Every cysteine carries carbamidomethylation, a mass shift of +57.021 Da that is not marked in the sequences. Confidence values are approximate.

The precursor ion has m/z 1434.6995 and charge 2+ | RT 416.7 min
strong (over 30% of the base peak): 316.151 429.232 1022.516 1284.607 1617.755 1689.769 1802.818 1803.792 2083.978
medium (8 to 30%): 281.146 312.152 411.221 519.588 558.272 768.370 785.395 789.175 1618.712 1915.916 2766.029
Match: LSEVIENPALNAGEFFDSLDSSSWLK (0.90)
Mods: none; Molecular formula: C129H194N30O44; Mass error: -0.7 ppm; Intensity explained: 73%; Bonds covered: 7 of 25; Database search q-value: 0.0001; Neutral mass: 2867.384 Da
Matched peaks: 1022.516 is y9; 1284.607 is y11; 1617.755 is y14; 1802.818 is y16; 1915.916 is y17; 2083.978 is y19; 429.232 is b4; 785.395 is b7; 312.152 is b3-H2O; 411.221 is b4-H2O; 768.370 is b7-NH3; 316.151 is int. SEV

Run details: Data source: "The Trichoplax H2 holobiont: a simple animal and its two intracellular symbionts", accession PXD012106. The sample analysed here came from Trichoplax sp. H2. Experimental condition: material: whole animals. The digesting enzyme was trypsin. Spectra from Q Exactive, fragmentation method HCD.